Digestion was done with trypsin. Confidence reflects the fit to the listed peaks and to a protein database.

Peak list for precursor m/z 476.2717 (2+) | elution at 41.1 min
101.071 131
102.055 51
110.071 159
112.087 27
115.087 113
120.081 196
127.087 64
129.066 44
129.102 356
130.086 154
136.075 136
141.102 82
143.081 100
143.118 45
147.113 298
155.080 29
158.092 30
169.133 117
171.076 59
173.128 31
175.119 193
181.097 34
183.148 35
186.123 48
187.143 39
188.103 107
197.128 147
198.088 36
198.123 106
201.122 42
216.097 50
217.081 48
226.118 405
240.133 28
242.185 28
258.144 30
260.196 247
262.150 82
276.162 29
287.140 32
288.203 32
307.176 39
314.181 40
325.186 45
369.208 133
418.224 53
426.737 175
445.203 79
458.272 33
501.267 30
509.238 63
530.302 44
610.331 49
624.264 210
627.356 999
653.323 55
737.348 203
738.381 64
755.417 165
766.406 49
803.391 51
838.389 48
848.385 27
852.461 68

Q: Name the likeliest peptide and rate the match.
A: VPQPLNQR
Reliability: near certain, 99%

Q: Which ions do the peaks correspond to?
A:
101.071	immonium Q
112.087	immonium R-NH3
158.092	y1-NH3+
169.133	a2+
175.119	y1+
197.128	b2+
307.176	b3-H2O+
314.181	y5++
325.186	b3+
418.224	y7-NH3++
426.737	y7++
530.302	y4+
610.331	y5-NH3+
627.356	y5+
738.381	y6-NH3+
755.417	y6+
852.461	y7+

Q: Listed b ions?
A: b2 and b3.

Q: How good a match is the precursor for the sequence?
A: Since the calculated m/z is 476.2722, the error works out to -1.0 ppm.